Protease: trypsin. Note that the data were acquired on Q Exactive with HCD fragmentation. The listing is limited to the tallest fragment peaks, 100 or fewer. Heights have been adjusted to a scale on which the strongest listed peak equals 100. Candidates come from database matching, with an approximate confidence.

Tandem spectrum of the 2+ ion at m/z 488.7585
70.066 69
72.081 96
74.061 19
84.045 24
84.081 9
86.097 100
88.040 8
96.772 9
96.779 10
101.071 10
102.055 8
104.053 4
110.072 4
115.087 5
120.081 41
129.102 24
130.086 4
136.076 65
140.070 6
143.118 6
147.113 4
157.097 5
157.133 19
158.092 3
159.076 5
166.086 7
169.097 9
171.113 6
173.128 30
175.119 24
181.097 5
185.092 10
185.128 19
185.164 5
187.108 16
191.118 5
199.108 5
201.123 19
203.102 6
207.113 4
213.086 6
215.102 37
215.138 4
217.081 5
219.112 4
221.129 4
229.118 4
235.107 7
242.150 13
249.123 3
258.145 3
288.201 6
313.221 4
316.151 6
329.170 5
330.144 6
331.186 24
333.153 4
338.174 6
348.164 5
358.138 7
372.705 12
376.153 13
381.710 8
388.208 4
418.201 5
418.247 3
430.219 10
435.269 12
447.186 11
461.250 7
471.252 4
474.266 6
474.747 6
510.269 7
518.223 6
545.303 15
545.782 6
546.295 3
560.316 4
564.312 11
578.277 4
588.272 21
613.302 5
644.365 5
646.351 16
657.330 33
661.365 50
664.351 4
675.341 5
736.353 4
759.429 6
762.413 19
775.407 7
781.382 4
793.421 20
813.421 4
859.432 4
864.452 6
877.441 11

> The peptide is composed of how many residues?
Peptide length = 8 residues.

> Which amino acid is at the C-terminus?
It is arginine (R).

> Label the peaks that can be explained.
immonium P (70.07); immonium V (72.08); immonium T (74.06); immonium E-H2O (84.05); immonium L/I (86.10); immonium D (88.04); immonium E (102.06); immonium F (120.08); y(1)-NH3 (158.09); int. TP-CO (171.11); y(1) (175.12); int. TP-H2O (181.10); a(2) (187.11); int. TP (199.11); b(2) (215.10); int. DT (217.08); y(2) (288.20); b(3) (316.15); y(5)++ (331.19); y(6)-H2O++ (372.71); y(6)++ (381.71); y(3)-NH3 (418.25); y(7)-H2O++ (430.22); y(3) (435.27); y(4) (564.31); y(5) (661.37); y(6) (762.41); y(7)-H2O (859.43); y(7) (877.44)

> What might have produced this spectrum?
VDTPEFIR
Certainty: 0.99